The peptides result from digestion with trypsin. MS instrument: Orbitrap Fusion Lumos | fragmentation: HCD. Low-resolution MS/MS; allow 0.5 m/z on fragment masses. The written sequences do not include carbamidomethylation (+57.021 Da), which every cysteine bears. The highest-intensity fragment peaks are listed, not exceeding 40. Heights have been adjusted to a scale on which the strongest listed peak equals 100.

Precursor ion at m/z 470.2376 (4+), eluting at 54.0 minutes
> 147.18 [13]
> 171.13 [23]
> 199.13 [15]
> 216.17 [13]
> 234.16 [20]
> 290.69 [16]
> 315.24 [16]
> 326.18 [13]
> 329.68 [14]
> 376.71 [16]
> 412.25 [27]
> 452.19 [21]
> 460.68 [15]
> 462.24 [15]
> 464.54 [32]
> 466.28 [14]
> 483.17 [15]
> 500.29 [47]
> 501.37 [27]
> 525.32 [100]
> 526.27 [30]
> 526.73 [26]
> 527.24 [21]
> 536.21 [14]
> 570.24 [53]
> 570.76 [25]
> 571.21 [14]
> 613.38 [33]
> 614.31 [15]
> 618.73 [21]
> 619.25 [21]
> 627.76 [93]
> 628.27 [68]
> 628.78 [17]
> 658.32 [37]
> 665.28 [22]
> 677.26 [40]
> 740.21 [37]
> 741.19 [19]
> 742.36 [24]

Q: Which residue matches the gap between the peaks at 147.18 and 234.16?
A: Gap: 86.98 | Match: serine (S) | Residue mass: 87.03

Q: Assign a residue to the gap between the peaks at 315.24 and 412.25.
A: Observed difference: 97.01. Matching residue: proline (P). Residue mass: 97.05.

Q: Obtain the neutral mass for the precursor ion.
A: That works out to 1876.921 Da: (m/z − 1.00728) × 4.

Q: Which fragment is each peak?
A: y1 147.18 | y2 234.16 | y6 677.26 | y8^2+ 483.17 | y9^2+ 526.73 | y10^2+ 570.24 | y11^2+ 627.76 | y12^3+ 452.19 | b2 216.17 | b3 315.24 | b4 412.25 | b5 525.32 | b2-NH3 199.13 | b5 isotope 526.27

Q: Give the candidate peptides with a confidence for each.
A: SKVPLVDSSCKDQAESK, probability 99%